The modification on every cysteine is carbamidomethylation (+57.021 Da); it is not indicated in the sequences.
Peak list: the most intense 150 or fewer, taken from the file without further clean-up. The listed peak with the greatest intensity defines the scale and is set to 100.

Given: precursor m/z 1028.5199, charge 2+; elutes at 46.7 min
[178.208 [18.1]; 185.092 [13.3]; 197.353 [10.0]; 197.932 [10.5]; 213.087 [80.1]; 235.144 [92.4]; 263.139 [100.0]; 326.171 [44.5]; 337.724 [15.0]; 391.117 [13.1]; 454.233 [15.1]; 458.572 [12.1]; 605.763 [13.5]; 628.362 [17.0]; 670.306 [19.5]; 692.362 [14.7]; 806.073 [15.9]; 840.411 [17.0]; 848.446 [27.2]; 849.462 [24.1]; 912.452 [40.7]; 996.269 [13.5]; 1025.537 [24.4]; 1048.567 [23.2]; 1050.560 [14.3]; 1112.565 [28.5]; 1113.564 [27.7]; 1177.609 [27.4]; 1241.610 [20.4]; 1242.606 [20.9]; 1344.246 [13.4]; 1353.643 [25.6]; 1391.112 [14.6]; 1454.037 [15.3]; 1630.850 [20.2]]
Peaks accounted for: 263.14 is b2; 235.14 is a2; 326.17 is internal PDI; 912.45 is y8; 1112.57 is y10; 1113.56 is y10 isotope; 1177.61 is y11-CH4SO; 1025.54 is y9; 1048.57 is y10-CH4SO; 1242.61 is y11 isotope; 1241.61 is y11; 670.31 is internal PDIQES; 454.23 is internal PDIQ; 692.36 is y6
Rank 1: VYVPDIQESLGYVM(+15.99)DAIK
Estimated confidence: fairly confident
Formula: C93H146N20O30S; Precursor mass error: +0.9 ppm; Intensity explained: 55%; Bonds covered: 6 of 17; Protein: Uroporphyrinogen decarboxylase (hemE, A5FLE7); Position in protein: 109-126; Species: Flavobacterium johnsoniae; Order taken from the database: V1-Y2, V3-Q7, G11-Y12, V13-K18

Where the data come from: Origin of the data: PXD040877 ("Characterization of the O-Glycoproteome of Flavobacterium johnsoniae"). The material is from Flavobacterium johnsoniae UW101. The sample: strain: UW101; extract: SDS-PAGE gel bands, trypsin digest. Enzymatic digestion was performed using trypsin. Tandem mass spectra were obtained on Orbitrap Fusion Lumos.